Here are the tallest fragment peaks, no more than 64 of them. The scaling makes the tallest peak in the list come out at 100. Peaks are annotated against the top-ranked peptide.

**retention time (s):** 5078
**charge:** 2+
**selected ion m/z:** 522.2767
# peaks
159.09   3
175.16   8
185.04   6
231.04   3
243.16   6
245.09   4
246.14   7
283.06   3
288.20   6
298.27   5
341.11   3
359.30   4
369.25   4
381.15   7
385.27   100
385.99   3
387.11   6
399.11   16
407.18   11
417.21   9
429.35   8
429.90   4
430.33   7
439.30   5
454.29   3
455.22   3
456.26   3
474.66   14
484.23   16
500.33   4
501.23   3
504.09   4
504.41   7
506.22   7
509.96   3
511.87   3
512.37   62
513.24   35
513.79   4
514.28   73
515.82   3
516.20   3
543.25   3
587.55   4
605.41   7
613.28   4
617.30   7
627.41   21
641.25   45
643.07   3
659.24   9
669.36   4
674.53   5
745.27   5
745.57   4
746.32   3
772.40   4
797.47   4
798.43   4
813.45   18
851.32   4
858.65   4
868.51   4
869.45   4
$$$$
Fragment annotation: 175.16 is y1, 288.20 is y2, 385.27 is y3, 514.28 is y4, 627.41 is y5, 813.45 is y6, 407.18 is y6++, 231.04 is b2, 417.21 is b3, 659.24 is b5, 399.11 is b3-H2O, 641.25 is b5-H2O, 159.09 is imm. W
ID: ETWLEPLR
Probability correct: 0.99
PTMs: none | Chemical formula: C48H74N12O14 | Monoisotopic mass: 1042.5447 Da | Matched intensity: 49% | Cleavages seen: 6 of 7 | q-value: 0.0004

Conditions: The biological source of the sample is Prymnesium parvum. Recorded for this sample: strain: 12B1; material: lyophilized cell pellet; extract: tryptic peptides (urea/SDS lysate). The sample was digested using trypsin. These are CID spectra acquired on Orbitrap Fusion. Fragment masses are of low resolution, good to about 0.5 m/z.